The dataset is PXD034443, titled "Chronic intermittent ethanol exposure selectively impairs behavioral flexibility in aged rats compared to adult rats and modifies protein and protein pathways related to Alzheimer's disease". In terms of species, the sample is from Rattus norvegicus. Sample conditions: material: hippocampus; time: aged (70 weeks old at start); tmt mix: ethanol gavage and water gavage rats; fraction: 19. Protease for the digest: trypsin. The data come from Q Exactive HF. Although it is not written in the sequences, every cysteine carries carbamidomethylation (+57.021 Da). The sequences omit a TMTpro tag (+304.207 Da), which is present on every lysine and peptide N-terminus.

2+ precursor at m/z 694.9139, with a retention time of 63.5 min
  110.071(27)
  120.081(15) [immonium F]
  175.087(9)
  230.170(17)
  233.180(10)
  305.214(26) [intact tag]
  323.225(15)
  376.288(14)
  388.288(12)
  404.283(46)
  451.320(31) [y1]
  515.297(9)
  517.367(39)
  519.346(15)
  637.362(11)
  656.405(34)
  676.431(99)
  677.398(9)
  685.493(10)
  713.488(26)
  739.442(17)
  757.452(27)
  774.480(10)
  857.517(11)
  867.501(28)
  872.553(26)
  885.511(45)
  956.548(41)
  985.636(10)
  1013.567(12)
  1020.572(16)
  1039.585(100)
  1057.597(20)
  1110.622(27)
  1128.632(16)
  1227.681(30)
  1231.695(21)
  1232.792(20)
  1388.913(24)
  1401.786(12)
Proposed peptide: GMFAGGLK, 60%
Precursor neutral mass: 1387.813 Da